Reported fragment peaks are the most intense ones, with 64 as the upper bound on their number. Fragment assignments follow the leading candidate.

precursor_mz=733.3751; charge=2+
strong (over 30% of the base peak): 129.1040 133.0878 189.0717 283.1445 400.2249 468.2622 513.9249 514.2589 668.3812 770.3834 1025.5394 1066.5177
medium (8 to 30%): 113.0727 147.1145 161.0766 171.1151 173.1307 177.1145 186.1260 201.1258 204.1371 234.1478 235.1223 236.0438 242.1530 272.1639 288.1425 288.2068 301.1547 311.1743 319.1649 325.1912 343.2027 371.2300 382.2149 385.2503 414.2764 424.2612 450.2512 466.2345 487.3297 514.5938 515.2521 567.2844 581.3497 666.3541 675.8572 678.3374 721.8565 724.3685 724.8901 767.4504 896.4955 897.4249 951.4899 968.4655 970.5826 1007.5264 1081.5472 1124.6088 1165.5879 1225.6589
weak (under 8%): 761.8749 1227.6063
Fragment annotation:
- y1+, 147.11
- y2+, 204.14
- y3+, 319.16
- y4+, 466.23
- y5+, 567.28
- y6+, 666.35
- y9+, 951.49
- y10+, 1066.52
- y11+, 1165.59
- y13++, 675.86
- b3+, 301.15
- b4+, 400.22
- b5+, 515.25
- y1-H2O+, 129.10
- y2-H2O+, 186.13
- b3-H2O+, 283.14
- b4-H2O+, 382.21
- precursor-H2O++, 724.37
- int. KVN(+0.98), 343.20
Hits:
1. DGKVN(+0.98)GVEVTFDGK (prob. 0.99)
Mods: deamidation on N5 | Calculated mass: 1464.7096 Da | Precursor neutral mass: 1464.736 Da | Order not fixed by the main ion series: G2-K3, G6-E8

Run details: The sample: material: bacterial cells; medium: meat simulation medium; time: exponential growth phase. Protease for the digest: trypsin. Instrument: Q Exactive HF-X, HCD.